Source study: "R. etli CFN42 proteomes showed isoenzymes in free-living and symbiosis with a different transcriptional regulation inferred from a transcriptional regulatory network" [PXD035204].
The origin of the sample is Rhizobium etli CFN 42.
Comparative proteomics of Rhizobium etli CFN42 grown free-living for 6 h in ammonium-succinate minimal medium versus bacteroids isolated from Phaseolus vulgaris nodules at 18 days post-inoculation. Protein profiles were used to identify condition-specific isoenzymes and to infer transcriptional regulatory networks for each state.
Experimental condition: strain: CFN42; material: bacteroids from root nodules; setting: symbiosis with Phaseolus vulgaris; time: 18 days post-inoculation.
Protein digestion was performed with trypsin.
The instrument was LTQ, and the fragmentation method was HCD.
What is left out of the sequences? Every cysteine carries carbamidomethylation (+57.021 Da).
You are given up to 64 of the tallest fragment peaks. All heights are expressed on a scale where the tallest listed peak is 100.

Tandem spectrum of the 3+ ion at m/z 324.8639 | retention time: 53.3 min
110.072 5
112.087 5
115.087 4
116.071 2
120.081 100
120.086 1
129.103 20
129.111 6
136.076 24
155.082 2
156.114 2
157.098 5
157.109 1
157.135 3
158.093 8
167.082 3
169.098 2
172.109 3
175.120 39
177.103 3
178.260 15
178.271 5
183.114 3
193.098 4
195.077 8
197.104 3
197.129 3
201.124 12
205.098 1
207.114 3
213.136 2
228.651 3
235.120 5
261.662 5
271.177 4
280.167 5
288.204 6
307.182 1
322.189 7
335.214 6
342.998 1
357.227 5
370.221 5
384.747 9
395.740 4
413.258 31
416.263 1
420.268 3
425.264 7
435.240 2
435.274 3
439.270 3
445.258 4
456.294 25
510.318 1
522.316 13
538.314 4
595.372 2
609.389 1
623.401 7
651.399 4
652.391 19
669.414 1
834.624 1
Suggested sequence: FGVGRPAIR - secure, 99%
Modifications: none | Elemental formula: C44H73N15O10 | Monoisotopic mass: 971.5665 Da | Precursor mass error: +3.5 ppm | Share of listed intensity explained: 60% | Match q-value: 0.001 | Species: Rhizobium etli
Labelled peaks:
imm(R-NH3) 112.09
imm(F) 120.08
GV-CO internal 129.10
GV internal 157.10
y1-H2O 157.11
y1-NH3 158.09
PA internal 169.10
y1 175.12
a2 177.10
b2 205.10
y4²⁺ 228.65
y2-NH3 271.18
y2 288.20
y6²⁺ 335.21
GVGR internal 370.22
y7²⁺ 384.75
y8²⁺ 413.26
y4-NH3 439.27
y4 456.29
y5-NH3 595.37
y6-NH3 652.39
y6 669.41